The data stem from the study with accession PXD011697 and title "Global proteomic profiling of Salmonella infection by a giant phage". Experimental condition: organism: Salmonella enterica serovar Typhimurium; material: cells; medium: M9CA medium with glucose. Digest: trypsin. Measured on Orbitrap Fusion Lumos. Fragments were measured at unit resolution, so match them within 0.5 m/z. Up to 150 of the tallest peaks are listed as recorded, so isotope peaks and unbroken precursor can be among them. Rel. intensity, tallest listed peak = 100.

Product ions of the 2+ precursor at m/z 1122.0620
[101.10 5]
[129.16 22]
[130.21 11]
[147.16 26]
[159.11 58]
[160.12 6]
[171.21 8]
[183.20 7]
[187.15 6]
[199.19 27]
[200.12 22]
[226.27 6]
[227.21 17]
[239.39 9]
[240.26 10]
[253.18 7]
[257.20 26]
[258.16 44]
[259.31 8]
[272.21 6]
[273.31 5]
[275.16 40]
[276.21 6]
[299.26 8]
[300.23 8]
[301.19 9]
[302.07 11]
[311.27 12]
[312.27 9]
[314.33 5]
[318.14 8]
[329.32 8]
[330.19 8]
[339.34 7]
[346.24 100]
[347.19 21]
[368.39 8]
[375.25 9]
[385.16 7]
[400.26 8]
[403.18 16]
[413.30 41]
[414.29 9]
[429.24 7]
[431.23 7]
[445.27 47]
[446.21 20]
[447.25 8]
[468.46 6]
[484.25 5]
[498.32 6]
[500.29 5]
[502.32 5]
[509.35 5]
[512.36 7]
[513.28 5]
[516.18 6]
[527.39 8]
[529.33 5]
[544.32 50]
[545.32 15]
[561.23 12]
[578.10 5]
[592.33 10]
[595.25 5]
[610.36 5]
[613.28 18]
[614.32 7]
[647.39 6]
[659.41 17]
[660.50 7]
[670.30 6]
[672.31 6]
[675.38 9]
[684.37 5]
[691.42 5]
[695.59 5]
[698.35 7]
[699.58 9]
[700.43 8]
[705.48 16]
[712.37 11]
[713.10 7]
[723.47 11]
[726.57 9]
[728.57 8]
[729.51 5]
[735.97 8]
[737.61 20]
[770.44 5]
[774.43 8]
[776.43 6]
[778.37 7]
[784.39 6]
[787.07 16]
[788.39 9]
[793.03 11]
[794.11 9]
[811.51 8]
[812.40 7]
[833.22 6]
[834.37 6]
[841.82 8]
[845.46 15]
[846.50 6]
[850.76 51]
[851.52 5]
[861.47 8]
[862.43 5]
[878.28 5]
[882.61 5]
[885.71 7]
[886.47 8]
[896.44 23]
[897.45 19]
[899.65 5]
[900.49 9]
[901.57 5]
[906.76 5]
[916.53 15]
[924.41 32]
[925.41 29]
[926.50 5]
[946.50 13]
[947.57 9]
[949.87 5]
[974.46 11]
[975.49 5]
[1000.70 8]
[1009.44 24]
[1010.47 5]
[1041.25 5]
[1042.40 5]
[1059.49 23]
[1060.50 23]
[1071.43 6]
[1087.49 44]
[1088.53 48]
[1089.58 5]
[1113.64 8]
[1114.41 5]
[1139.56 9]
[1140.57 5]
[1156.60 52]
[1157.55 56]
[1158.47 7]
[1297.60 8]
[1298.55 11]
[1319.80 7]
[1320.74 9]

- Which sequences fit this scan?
  1. LLWMQDHYPLTADDVVAQK - 0.99

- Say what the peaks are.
  y1 at 147.16 | Imm-W at 159.11 | a2 at 199.19 | b2 at 227.21 | y2-H2O at 257.20 | y2-NH3 at 258.16 | y2 at 275.16 | y3 at 346.24 | a3 at 385.16 | b3 at 413.30 | b3 isotope at 414.29 | y4 at 445.27 | y5 or b4 at 544.32 | y6 at 659.41 | b5 at 672.31 | b6-NH3 at 770.44 | y7 at 774.43 | b13²⁺ at 793.03 | y8 at 845.46 | y8 isotope at 846.50 | y15²⁺ or b14²⁺ at 850.76 | a7 at 896.44 | b7 at 924.41 | y9 at 946.50 | y9 isotope at 947.57 | y10 or a8 at 1059.49 | b8 at 1087.49 | y11-NH3 at 1139.56 | y11-NH3 isotope at 1140.57 | y11 at 1156.60 | b10 at 1297.60

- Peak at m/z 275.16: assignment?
  The ion at m/z 275.16 is y2, corresponding to the last 2 residues (QK), charge 1+.

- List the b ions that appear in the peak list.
  b2, b3, b5, b7, b8, b10 and b13.

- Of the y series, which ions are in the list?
  y1, y2, y3, y4, y6, y7, y8, y9 and y11.